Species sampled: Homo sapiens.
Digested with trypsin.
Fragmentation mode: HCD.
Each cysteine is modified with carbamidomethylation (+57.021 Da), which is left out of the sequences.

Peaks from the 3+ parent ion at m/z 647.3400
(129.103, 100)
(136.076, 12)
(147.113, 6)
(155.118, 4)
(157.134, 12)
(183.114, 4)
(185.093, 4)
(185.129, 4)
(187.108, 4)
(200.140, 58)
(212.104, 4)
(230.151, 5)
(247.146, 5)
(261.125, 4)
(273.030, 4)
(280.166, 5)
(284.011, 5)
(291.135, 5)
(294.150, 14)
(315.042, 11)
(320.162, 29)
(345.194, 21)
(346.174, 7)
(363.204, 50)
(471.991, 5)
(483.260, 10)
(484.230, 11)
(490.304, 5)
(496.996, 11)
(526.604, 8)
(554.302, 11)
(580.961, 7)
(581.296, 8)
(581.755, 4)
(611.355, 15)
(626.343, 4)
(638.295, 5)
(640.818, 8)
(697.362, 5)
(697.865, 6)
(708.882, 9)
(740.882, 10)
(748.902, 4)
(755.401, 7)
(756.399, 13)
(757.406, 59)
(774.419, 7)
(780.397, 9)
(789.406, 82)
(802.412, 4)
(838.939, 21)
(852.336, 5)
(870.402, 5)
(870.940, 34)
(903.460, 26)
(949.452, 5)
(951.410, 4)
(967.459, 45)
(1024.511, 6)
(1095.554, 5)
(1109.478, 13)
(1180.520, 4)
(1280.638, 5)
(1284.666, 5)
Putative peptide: AKYPSLGQKPGGSDFLM[Oxidation]K
Chance of being right: 99%
Precursor mass error: +5.6 ppm
Explained intensity: 78%
Protein match: Alpha-endosulfine (ENSA, O43768)
Protein positions: 39-56
Precursor neutral mass: 1938.998 Da
Peak labels: 147.113 y1 | 294.150 y2 | 554.302 y4 | 870.402 y8 | 967.459 y9 | 484.230 y9++ | 1095.554 y10 | 1280.638 y12 | 640.818 y12++ | 697.362 y13++ | 740.882 y14++ | 789.406 y15++ | 526.604 y15+++ | 870.940 y16++ | 580.961 y16+++ | 200.140 b2 | 363.204 b3 | 129.103 y1-H2O | 230.151 y2-CH4SO | 490.304 y4-CH4SO | 903.460 y9-CH4SO | 949.452 y9-H2O | 708.882 y14-CH4SO++ | 757.406 y15-CH4SO++ | 780.397 y15-H2O++ | 838.939 y16-CH4SO++ | 183.114 b2-NH3 | 345.194 b3-H2O | 346.174 b3-NH3 | 185.093 internal PS | 212.104 internal PGG | 261.125 internal YP | 483.260 internal PSLGQ | 611.355 internal PSLGQK | 136.076 imm. Y | 581.296 y16+++ isotope | 697.865 y13++ isotope